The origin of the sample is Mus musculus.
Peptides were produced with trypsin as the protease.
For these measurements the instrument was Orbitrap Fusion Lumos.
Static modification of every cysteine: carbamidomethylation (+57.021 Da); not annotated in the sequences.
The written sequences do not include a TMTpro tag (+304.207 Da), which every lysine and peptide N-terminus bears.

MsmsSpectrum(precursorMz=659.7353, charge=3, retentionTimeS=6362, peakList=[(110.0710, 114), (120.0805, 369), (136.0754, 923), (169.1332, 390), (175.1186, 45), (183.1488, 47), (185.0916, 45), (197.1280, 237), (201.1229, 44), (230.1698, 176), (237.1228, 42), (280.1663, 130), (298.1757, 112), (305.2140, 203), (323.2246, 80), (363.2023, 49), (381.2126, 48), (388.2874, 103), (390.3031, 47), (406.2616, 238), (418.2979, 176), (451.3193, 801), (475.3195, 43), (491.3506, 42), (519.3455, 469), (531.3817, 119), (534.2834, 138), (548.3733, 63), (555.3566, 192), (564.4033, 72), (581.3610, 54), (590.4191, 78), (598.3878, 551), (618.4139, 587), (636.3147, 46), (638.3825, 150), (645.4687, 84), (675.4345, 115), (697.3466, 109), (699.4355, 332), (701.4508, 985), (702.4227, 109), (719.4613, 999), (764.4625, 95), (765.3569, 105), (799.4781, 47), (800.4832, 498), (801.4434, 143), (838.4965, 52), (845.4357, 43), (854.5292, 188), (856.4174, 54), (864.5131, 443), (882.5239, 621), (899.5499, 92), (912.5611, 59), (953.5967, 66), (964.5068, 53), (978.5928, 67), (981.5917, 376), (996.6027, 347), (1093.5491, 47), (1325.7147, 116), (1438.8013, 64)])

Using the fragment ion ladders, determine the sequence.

The precursor's neutral mass is 1976.184 Da, given m/z 659.7353 and charge 3+.

Reading from the C-terminal end, the y series starts at water plus a proton (19.018):
y1 451.3193: +432.3015 = K(+304.21)
y2 598.3878: +147.0685 = F
y3 699.4355: +101.0477 = T
y4 800.4832: +101.0477 = T
y5 899.5499: +99.0667 = V
y6 996.6027: +97.0528 = P
Step from the final y ion to the whole peptide (MH+): 980.59 = a stretch that the mass alone does not identify

The b ions, taken from the N-terminus, build up from a proton (1.007):
b1 406.2616: +405.2543 = T with the terminal +304.21
b2 519.3455: +113.0839 = L/I
b3 618.4139: +99.0684 = V
b4 719.4613: +101.0474 = T
b5 882.5239: +163.0626 = Y
b6 981.5917: +99.0678 = V

This spectrum was matched to TLVTYVPVTTFK, which has a computed mass of 1976.184 Da. Note that the steps do not separate L from I.

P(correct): 99%
Matched peaks:
451.3193 → y1
598.3878 → y2
699.4355 → y3
800.4832 → y4
899.5499 → y5
996.6027 → y6
406.2616 → b1
519.3455 → b2
618.4139 → b3
719.4613 → b4
882.5239 → b5
981.5917 → b6
581.3610 → y2-NH3
978.5928 → y6-H2O
701.4508 → b4-H2O
864.5131 → b5-H2O
491.3506 → a2
590.4191 → a3
854.5292 → a5
953.5967 → a6
169.1332 → int VP-CO
197.1280 → int VP
201.1229 → int VT
280.1663 → int PVT-H2O
298.1757 → int PVT
120.0805 → imm F
136.0754 → imm Y
305.2140 → cleaved tag